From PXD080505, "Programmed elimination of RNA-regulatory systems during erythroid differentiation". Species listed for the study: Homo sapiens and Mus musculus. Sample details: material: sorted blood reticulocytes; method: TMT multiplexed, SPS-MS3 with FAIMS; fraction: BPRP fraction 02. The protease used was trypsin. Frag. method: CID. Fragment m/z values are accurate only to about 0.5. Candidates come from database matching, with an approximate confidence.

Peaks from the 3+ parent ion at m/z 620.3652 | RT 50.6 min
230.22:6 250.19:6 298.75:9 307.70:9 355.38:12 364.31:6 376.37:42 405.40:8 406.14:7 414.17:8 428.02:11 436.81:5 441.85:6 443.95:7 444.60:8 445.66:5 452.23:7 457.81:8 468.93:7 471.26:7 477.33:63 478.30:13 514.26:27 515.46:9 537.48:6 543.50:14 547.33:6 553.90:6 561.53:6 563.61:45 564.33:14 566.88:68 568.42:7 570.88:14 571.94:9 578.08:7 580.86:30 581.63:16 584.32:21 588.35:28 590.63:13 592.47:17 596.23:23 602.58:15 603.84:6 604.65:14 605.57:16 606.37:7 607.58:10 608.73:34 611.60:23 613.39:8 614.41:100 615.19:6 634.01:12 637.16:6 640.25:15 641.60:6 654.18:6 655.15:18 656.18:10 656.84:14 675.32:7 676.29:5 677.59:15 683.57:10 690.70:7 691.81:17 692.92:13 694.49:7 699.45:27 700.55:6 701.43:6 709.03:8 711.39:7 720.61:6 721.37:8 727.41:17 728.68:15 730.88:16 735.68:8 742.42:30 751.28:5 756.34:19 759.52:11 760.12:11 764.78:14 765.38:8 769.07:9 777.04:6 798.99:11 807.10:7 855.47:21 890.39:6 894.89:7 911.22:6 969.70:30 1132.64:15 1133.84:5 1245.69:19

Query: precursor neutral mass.
The expression (m/z − 1.00728) × 3 evaluates to 1858.074 Da.

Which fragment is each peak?
376.37 -> y1; 477.33 -> y2; 614.41 -> y3; 307.70 -> y3^2; 727.41 -> y4; 364.31 -> y4^2; 580.86 -> y8^2; 471.26 -> b2; 584.32 -> b3; 699.45 -> b4; 756.34 -> b5; 855.47 -> b6; 969.70 -> b7; 1132.64 -> b8; 566.88 -> b8^2; 1245.69 -> b9; 691.81 -> b10^2; 742.42 -> b11^2; 543.50 -> y7-H2O^2; 478.30 -> y2 isotope; 700.55 -> b4 isotope

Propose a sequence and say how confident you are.
1. (+229.16)-QILDGVNYLHTK(+229.16) | high

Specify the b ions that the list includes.
b2, b3, b4, b5, b6, b7, b8, b9, b10 and b11.

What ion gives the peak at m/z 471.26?
The m/z 471.26 peak is b2, meaning the first 2 residues (QI), charge 1+.

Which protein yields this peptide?
Death-associated protein kinase 2 (DAPK2, Q9UIK4, Homo sapiens), residues 132 to 143; the same sequence is also encoded elsewhere (other genes: 1).

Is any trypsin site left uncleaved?
No.